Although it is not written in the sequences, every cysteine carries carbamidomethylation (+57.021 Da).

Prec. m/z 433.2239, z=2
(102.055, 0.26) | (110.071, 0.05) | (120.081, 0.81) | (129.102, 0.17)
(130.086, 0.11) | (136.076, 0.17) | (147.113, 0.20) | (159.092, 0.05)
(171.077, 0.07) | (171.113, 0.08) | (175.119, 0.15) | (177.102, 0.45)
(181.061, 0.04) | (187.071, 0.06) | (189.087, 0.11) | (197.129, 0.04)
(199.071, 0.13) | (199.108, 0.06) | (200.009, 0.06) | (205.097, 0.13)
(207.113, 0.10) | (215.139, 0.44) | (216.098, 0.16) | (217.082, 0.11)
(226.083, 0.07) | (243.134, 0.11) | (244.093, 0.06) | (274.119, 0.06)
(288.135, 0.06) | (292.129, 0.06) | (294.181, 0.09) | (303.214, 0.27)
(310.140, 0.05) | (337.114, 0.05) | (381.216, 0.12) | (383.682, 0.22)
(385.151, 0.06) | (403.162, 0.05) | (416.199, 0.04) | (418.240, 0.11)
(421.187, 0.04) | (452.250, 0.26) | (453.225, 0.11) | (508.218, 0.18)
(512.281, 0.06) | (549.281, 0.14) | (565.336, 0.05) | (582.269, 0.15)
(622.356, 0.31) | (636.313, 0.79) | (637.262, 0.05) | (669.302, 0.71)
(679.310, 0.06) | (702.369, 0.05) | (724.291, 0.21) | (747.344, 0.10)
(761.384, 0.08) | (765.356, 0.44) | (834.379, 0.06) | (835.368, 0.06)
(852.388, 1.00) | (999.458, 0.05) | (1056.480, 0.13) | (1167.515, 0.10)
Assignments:
* 147.11 = y(1) +K
* 294.18 = y(2) +F
* 381.22 = y(3) +S
* 452.25 = y(4) +A
* 565.34 = y(5) +I
* 622.36 = y(6) +G
* 244.09 = b(2) +NE
* 129.10 = y(1)-H2O
* 130.09 = y(1)-NH3
* 226.08 = b(2)-H2O
* 216.10 = a(2)
* 102.06 = immonium E
* 120.08 = immonium F
Sequences that fit: {"NEGIASFK": "99%"}
Mods: none | Molecular formula: C38H60N10O13 | Theoretical neutral mass: 864.4341 Da | Precursor error: -1.0 ppm | Bond coverage: 6 of 7 | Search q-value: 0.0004 | Protein match: D-stereospecific phenylhydantoinase (hyuA, A0A0B7GRA5) | Observed mass: 864.433 Da | Residues the ladder does not order: N1-E2
Probable second peptide in the scan: LEGFSESMDRK (3+, m/z 433.54): b(2) 243.13, y(2) 303.21, y(3) 418.24, y(4) 549.28, y(5) 636.31, y(6) 765.36, y(7) 852.39, y(8) 999.46, y(9) 1056.48

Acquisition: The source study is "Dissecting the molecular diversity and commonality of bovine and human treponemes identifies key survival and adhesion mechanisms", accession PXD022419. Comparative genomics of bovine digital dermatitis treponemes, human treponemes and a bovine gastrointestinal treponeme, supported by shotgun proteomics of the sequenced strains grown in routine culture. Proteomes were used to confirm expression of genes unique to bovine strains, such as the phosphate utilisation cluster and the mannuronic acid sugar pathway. Sample conditions: organism: Treponema phagedenis; material: cell pellet. Proteolysis was carried out with trypsin. MS used: Q Exactive.